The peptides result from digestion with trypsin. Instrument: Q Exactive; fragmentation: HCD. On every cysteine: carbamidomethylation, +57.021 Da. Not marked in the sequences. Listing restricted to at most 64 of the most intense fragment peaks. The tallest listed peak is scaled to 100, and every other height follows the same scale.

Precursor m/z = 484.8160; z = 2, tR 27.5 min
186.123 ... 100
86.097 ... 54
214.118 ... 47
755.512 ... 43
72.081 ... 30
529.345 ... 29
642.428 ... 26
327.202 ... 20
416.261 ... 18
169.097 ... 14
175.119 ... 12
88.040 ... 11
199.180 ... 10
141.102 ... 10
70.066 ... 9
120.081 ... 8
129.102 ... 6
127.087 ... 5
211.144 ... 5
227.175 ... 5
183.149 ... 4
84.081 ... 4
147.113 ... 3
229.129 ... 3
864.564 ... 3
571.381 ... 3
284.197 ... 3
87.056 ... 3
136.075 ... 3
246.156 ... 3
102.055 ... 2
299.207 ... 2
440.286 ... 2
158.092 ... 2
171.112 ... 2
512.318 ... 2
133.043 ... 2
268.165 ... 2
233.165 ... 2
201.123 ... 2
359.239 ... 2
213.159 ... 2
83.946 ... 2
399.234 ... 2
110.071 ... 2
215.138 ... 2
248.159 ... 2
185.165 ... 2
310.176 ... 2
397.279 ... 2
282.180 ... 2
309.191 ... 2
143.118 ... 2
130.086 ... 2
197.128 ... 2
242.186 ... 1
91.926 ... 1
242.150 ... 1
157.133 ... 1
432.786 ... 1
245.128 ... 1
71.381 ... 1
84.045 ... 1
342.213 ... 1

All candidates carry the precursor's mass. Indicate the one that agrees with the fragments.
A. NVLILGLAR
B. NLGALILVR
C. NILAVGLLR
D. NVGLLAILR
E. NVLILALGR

Candidate A.

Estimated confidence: confident, 99%
Peak assignments:
72.081 imm(V)
86.097 imm(L/I)
87.056 a1
143.118 internal-LG-CO
158.092 y1-NH3
171.112 internal-LG
175.119 y1
185.165 internal-VL-CO
186.123 a2
199.180 internal-LI-CO
213.159 internal-VL
214.118 b2
227.175 internal-LI
229.129 y2-NH3
242.150 internal-GLA
246.156 y2
284.197 internal-ILG
299.207 a3
309.191 b3-H2O
310.176 b3-NH3
327.202 b3
342.213 y3-NH3
359.239 y3
397.279 internal-LILG
399.234 y4-NH3
416.261 y4
440.286 b4
512.318 y5-NH3
529.345 y5
642.428 y6
755.512 y7